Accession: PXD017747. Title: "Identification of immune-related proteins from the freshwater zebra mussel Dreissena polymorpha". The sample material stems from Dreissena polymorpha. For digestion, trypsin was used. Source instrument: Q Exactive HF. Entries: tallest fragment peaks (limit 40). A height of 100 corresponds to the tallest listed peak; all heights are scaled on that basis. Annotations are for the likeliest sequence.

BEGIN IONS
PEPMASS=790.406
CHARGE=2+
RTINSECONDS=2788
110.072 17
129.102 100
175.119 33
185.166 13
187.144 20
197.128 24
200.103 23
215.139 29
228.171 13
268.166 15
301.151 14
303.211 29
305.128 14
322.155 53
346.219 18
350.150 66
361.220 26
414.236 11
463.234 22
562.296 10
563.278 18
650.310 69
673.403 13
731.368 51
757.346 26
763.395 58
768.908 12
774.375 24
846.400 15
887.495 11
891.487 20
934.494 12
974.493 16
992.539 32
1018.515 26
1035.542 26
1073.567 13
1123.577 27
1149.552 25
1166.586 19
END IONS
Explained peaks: y1 175.12, a2 187.14, b2-H2O 197.13, b2 215.14, b3-H2O 268.17, TAQ internal 301.15, y3 361.22, b4 414.24, y5 563.28, y6 650.31, y7 763.40, y8 934.49, y9-NH3 1018.52, y9 1035.54, y10-NH3 1149.55, y10 1166.59
Top hit: ITAQMTK(+43.01)ISSDSVR
Certainty: probable
Mods: carbamylation on K7; Molecular formula: C64H114N20O24S; Monoisotopic mass: 1578.8036 Da; Intensity explained: 40%; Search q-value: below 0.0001; Protein match: VWFA domain-containing protein (DPMN_143807, A0A9D4JKC9); Species: Dreissena polymorpha